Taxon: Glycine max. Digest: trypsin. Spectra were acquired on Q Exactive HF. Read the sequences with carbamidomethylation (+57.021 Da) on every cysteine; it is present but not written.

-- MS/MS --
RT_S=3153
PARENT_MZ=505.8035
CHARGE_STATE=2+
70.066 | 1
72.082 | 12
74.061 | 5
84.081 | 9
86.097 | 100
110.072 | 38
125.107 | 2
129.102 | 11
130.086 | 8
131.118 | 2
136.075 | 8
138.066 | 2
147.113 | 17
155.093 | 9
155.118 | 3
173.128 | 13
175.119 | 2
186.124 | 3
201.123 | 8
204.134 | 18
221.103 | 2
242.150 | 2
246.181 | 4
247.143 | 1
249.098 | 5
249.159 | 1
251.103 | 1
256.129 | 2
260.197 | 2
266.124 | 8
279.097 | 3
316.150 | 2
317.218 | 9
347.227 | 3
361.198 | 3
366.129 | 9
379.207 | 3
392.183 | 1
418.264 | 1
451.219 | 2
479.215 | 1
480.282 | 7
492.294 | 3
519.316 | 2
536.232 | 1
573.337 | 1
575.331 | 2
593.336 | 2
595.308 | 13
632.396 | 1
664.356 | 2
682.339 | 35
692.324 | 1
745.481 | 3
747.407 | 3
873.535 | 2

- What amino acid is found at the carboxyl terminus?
  That is lysine (K).

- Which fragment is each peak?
  immonium L/I 86.097 | immonium H 110.072 | y1 147.113 | immonium V 72.082 | y1-H2O 129.102 | immonium K-NH3 84.081 | y4-NH3^2 201.123 | y1-NH3 130.086 | b2 266.124 | b2-NH3 249.098 | immonium T 74.061 | y2 246.181 | y7 745.481 | b3 379.207 | b7-H2O 747.407 | b4 492.294 | y3 347.227 | b3-H2O 361.198 | y5 519.316 | int(QL) 242.150 | y8 873.535 | b5 593.336 | b5-H2O 575.331 | y4 418.264 | y6 632.396

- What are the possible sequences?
  HQLITATVK
ID confidence: confident

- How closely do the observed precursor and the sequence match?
  m/z calculated: 505.8033. Resulting error: +0.4 ppm.

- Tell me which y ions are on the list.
  y1, y2, y3, y4, y5, y6, y7 and y8.

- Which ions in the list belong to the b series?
  b2, b3, b4 and b5.